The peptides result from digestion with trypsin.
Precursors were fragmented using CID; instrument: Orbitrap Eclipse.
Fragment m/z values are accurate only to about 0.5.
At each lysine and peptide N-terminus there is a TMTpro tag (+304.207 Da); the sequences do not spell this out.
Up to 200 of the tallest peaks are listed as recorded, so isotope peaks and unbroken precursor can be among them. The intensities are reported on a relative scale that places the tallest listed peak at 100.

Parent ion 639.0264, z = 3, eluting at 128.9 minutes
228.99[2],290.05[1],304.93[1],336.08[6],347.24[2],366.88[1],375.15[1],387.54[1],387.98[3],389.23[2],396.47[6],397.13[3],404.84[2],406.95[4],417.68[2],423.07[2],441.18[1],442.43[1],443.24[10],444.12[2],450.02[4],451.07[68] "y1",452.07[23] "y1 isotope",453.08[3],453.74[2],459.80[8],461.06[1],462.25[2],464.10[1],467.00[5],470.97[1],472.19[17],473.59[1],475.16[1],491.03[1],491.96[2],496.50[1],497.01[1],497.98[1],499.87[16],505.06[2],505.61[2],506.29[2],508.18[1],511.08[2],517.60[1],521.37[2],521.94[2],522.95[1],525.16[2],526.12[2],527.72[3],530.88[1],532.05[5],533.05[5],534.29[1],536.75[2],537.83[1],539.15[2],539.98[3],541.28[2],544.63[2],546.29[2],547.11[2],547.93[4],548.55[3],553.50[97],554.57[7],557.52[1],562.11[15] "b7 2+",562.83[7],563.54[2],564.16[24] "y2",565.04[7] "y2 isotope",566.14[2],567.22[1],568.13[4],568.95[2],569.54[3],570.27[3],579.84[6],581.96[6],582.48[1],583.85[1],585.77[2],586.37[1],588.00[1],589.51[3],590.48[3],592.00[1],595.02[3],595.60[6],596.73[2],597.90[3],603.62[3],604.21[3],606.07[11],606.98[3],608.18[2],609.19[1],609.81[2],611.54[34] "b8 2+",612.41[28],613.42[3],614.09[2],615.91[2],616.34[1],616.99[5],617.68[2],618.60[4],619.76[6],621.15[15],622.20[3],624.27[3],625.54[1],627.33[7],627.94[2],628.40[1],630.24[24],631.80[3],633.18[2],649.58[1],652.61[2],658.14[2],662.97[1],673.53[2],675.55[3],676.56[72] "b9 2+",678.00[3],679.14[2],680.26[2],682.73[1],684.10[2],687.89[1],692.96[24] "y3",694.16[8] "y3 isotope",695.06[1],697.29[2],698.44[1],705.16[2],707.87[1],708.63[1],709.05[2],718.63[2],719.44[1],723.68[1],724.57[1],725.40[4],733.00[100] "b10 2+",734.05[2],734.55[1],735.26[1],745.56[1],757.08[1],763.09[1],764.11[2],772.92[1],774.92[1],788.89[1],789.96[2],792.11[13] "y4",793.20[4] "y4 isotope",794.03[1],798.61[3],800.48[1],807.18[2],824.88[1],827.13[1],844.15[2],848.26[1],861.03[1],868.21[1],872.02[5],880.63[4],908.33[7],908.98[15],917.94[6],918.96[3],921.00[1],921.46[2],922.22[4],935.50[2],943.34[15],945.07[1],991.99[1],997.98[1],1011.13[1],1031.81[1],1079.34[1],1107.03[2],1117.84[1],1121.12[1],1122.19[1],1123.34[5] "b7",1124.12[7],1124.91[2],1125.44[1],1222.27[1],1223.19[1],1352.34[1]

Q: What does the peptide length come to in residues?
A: Residue count: 11.

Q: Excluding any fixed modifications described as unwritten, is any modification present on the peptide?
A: Yes, it bears oxidation on M4.

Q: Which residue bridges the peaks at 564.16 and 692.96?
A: The observed gap, 128.80, agrees with the residue mass of glutamate (E), 129.04.

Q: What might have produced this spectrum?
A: ELNM(+15.99)DSIVEIK
Reliability: 0.95
Alternative assignments: none found

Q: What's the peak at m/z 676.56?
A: The peak at m/z 676.56 belongs to b9 2+, i.e. the first 9 residues (ELNMDSIVE), charge 2+.

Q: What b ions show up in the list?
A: b7, b8, b9 and b10.

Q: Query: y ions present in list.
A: y1, y2, y3 and y4.